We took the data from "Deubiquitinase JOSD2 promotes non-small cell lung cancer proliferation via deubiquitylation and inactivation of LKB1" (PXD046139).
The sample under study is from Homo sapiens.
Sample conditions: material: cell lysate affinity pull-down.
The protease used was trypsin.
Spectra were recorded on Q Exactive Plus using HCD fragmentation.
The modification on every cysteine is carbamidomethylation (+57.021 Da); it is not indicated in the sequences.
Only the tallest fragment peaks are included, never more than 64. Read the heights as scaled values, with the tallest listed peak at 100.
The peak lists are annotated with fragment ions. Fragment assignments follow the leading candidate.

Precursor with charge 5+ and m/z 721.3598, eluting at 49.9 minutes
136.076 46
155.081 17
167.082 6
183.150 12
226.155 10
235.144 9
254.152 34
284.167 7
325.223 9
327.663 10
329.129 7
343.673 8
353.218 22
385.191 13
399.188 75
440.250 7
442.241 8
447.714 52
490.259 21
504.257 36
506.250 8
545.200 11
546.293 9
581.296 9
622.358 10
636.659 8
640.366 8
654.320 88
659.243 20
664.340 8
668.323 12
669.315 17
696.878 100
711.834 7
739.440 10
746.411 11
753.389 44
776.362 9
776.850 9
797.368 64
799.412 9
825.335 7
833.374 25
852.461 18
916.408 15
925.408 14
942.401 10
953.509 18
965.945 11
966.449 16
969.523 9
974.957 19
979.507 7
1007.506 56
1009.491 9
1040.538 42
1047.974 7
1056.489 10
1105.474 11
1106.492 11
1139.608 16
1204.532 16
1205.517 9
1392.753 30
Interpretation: not identified
Neutral mass: 3601.763 Da